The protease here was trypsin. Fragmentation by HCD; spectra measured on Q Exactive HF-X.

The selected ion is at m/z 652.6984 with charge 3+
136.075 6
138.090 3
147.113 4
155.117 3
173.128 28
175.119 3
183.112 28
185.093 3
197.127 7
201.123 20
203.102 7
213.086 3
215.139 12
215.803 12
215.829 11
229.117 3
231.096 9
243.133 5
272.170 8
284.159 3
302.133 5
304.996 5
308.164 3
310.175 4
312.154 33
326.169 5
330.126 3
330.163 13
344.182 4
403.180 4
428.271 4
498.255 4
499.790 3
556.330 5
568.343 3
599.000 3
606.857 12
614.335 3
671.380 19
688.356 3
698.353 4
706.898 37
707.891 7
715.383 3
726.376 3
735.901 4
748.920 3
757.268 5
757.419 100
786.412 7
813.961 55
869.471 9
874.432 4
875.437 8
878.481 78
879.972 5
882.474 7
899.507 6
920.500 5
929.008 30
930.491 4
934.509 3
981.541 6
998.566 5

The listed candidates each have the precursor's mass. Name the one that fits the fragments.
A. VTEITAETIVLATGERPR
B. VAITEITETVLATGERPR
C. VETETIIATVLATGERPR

Answer: A
Matches (b and y ions) = 19 for A, 10 for B and 13 for C.

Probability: 0.99
Matched peaks:
y1: 175.119
y2: 272.170
y3: 428.271
y5: 614.335
y6: 715.383
y7: 786.412
y8: 899.507
y9: 998.566
y9(2+): 499.790
y10(2+): 556.330
y11(2+): 606.857
y12(2+): 671.380
y13(2+): 706.898
y14(2+): 757.419
y15(2+): 813.961
y16(2+): 878.481
y17(2+): 929.008
b2: 201.123
b3: 330.163
y6-NH3: 698.353
y8-NH3: 882.474
y9-NH3: 981.541
y16-H2O(2+): 869.471
y17-NH3(2+): 920.500
b2-H2O: 183.112
b3-H2O: 312.154
b7-H2O: 726.376
a2: 173.128
internal-IT-H2O: 197.127
internal-TE-CO: 203.102
internal-TE-H2O: 213.086
internal-IT: 215.139
internal-TE: 231.096
internal-EI: 243.133
internal-TAE: 302.133
internal-TEI-H2O: 326.169
internal-TEI: 344.182
internal-TAET: 403.180